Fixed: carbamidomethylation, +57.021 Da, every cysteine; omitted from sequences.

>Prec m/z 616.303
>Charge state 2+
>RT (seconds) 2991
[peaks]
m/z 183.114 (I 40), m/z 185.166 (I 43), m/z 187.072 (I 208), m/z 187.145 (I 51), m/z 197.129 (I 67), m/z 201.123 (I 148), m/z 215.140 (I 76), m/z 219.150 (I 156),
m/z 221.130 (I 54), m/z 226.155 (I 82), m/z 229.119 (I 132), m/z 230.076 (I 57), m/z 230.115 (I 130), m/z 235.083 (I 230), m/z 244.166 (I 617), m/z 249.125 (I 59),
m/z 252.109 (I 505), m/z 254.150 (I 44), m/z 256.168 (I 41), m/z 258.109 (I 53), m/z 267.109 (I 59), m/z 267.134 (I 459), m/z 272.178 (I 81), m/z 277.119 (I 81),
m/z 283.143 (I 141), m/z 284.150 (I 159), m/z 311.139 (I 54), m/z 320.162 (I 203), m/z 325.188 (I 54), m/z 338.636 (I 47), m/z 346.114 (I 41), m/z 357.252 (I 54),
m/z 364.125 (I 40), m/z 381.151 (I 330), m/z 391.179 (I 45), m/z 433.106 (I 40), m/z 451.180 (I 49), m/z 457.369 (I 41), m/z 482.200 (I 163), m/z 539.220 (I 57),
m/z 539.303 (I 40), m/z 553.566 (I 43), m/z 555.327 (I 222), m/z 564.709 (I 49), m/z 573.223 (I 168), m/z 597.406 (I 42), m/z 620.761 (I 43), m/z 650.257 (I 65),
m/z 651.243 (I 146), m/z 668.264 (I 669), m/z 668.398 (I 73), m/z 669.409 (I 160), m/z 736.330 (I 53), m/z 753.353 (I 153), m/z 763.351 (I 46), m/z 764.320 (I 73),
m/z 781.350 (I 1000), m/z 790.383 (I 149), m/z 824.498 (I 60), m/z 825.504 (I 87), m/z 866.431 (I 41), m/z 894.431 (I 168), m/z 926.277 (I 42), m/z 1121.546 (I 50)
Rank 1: NHETGELLATF (0.99)
Chemical formula: C54H82N14O19
Calculated monoisotopic mass: 1230.5881 Da
Share of listed intensity explained: 54%
Neutral mass: 1230.591 Da
Interpreted peaks:
  267.134 y2
  252.109 b2
  381.151 b3
  482.200 b4
  539.220 b5
  668.264 b6
  781.350 b7
  391.179 b7^2
  894.431 b8
  249.125 y2-H2O
  320.162 y3-H2O
  235.083 b2-NH3
  364.125 b3-NH3
  650.257 b6-H2O
  651.243 b6-NH3
  764.320 b7-NH3
  753.353 a7
  187.072 int(GE)
  267.109 int(HE)

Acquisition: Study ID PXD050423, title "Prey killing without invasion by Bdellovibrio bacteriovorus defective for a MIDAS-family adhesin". Urea denaturation, TCEP reduction, chloroacetamide alkylation, LysC and trypsin digestion, C18 stage-tip desalting; nanoLC (C18, 120 min gradient) on Q Exactive, DDA, HCD. Sample conditions: organism: Escherichia coli prey with Bdellovibrio bacteriovorus predator; strain: B. bacteriovorus HD100 Δbd0875 on E. coli S17-1; material: empty bdelloplasts enriched by Percoll gradient; genotype: predator deletion of bd0875 (MIDAS adhesin). Enzyme used for proteolysis: trypsin. Spectra were acquired by HCD fragmentation; the instrument was Q Exactive.